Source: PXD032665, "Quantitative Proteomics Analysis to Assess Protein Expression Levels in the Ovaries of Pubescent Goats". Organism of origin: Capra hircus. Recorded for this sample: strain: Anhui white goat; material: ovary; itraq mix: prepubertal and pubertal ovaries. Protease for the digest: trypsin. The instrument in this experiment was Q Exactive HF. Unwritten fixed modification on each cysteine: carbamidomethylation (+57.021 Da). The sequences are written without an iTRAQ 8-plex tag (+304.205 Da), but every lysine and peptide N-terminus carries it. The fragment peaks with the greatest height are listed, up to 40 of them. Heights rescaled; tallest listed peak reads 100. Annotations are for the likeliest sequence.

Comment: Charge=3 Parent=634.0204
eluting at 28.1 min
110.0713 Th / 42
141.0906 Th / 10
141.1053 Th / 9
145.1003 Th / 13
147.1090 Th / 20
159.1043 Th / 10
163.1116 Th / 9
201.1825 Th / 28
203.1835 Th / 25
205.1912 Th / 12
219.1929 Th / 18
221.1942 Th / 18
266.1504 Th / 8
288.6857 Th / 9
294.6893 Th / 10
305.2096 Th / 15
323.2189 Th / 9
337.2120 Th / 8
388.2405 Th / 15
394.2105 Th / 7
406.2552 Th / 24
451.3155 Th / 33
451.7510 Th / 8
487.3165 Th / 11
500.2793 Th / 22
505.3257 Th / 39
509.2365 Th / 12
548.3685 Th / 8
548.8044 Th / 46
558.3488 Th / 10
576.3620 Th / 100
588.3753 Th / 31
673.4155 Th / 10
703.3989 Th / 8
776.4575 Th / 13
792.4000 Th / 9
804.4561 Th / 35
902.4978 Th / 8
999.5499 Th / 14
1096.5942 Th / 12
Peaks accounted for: H immonium at 110.0713 | int. PPA at 266.1504 | y2^2 at 294.6893 | cleaved tag at 305.2096 | b1 at 406.2552 | y1 at 451.3155 | y5^2 at 451.7510 | b2-H2O at 487.3165 | y6^2 at 500.2793 | b2 at 505.3257 | int. PPAQD at 509.2365 | a3 at 548.3685 | y7^2 at 548.8044 | b3-H2O at 558.3488 | b3 at 576.3620 | y2 at 588.3753 | b4 at 673.4155 | y3 at 703.3989 | a5 at 776.4575 | b5 at 804.4561 | y5 at 902.4978 | y6 at 999.5499 | y7 at 1096.5942
Candidate: TVAPMPPAQDHK (confidence 99%)
Modified residues: only the fixed ones
Formula: C70[13C]14H138N22[15N]2O23S
Observed mass: 1899.039 Da
Order not shown by the fragments: A8-Q9